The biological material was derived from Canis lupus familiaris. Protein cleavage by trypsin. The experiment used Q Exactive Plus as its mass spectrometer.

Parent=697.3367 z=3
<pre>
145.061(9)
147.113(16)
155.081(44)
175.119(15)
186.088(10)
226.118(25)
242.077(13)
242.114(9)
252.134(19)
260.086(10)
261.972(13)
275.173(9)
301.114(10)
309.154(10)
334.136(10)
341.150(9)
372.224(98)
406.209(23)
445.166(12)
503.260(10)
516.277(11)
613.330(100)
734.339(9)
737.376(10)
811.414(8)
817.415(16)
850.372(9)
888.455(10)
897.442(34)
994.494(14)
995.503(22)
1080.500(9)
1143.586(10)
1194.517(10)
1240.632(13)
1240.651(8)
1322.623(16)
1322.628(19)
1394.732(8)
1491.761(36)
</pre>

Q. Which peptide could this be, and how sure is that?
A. GSDGQPGPPGPPGTAGFPGSPGAK - 99%

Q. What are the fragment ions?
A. 145.061 b2, 147.113 y1, 155.081 internal PG, 186.088 internal GQ, 226.118 internal QP, 242.077 b3-18, 242.114 internal PGS, 252.134 internal PGP, 260.086 b3, 275.173 y3, 301.114 internal DGQ, 309.154 internal GPPG, 372.224 y4, 406.209 internal PGPPG, 445.166 b5, 503.260 internal PGPPGP, 516.277 y6, 613.330 y7, 737.376 y17-18^2+, 817.415 y9, 850.372 b10, 888.455 y10, 1143.586 y13, 1240.632 y14, 1394.732 y16, 1491.761 y17

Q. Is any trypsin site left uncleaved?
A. No.